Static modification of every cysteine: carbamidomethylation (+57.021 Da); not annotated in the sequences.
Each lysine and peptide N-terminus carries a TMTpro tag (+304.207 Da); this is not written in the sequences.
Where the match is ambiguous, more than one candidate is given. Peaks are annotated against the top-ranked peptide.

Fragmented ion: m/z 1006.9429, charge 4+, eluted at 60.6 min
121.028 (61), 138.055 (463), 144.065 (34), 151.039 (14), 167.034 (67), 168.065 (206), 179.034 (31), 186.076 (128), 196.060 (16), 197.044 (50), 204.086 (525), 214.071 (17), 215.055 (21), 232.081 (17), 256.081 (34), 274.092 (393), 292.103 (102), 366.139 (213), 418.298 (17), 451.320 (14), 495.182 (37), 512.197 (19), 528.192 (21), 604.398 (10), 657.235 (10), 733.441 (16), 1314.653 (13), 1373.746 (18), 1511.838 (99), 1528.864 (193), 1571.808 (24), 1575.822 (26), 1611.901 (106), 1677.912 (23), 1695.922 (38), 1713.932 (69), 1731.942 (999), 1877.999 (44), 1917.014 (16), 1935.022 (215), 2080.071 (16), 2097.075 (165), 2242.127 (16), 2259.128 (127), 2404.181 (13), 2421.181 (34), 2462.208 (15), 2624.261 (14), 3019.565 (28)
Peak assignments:
HexNAc fragment 138.055
HexNAc fragment 144.065
HexNAc-2H2O 168.065
HexNAc-H2O 186.076
HexNAc 204.086
NeuAc-H2O 274.092
NeuAc 292.103
HexHexNAc 366.139
b1 418.298
y1 451.320
Hex2HexNAc 528.192
b3 604.398
HexHexNAcNeuAc 657.235
b4 733.441
Y0 1528.864
Y1 1731.942
Y2 1935.022
Y3 2097.075
Y4 2259.128
Y5 2421.181
What it could be:
#1 LSVECANK, glycosylated (about 2496 Da of glycan, composition uncertain) (fairly confident, 90%)
Precursor neutral mass: 4023.742 Da

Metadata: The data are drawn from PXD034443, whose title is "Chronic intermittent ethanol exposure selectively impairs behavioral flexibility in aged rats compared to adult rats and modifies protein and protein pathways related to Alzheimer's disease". Sample from Rattus norvegicus. The peptides result from digestion with trypsin. Instrument for these spectra: Q Exactive HF.